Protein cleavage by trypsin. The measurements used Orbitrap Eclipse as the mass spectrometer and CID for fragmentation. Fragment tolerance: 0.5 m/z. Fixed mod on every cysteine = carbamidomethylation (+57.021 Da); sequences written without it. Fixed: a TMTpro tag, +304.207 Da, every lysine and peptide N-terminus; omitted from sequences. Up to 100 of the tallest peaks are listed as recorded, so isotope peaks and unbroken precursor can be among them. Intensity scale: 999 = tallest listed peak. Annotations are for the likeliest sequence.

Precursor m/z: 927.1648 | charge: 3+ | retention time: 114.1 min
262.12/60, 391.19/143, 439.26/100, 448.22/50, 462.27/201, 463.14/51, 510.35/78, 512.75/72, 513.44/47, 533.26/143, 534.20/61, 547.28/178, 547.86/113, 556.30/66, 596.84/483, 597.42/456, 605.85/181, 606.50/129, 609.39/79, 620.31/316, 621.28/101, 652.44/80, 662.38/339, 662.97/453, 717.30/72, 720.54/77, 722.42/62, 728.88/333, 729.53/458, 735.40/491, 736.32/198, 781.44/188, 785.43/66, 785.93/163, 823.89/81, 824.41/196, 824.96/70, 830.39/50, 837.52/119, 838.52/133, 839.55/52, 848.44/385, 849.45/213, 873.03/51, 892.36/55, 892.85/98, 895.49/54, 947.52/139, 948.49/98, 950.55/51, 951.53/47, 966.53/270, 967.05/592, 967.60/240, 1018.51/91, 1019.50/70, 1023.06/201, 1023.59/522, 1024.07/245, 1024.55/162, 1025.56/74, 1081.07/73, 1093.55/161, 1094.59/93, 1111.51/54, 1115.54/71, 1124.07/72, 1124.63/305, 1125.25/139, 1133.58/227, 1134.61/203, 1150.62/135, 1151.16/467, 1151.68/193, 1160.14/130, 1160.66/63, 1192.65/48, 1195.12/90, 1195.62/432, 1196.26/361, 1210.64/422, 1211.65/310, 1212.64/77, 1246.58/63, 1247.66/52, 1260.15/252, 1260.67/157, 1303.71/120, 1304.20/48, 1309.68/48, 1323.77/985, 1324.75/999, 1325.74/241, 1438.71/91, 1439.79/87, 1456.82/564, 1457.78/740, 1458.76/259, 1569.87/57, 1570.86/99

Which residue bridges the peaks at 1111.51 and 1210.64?
With a residue mass of 99.07, valine (V) matches the gap of 99.13.

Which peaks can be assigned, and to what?
262.12 is y2; 391.19 is y3; 462.27 is y4; 463.14 is y4 13C; 533.26 is y5; 534.20 is y5 13C; 605.85 is b9++; 620.31 is y6; 621.28 is y6 13C; 652.44 is b3; 662.38 is b10++; 717.30 is y7-H2O; 728.88 is y14++; 735.40 is y7; 736.32 is y7 13C; 781.44 is b4; 785.43 is y15++; 824.41 is b13++; 830.39 is y8-H2O; 838.52 is b5; 839.55 is b5 13C; 848.44 is y8; 849.45 is y8 13C; 895.49 is b6; 947.52 is y9; 948.49 is y9 13C; 966.53 is b16++; 1018.51 is y10; 1019.50 is y10 13C; 1023.06 is b17++; 1093.55 is b8-H2O; 1094.59 is b8-H2O 13C; 1111.51 is b8; 1115.54 is y11-H2O; 1124.07 is b19++; 1133.58 is y11; 1134.61 is y11 13C; 1150.62 is b20-H2O++; 1192.65 is b9-H2O; 1195.62 is b21++; 1210.64 is b9; 1211.65 is b9 13C; 1246.58 is y12; 1247.66 is y12 13C; 1260.15 is b22++; 1323.77 is b10; 1324.75 is b10 13C; 1456.82 is y14; 1569.87 is y15

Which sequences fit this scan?
FSLEGGESVIPLLDAVIDSAAESR 0.99

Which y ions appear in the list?
y2, y3, y4, y5, y6, y7, y8, y9, y10, y11, y12, y14 and y15.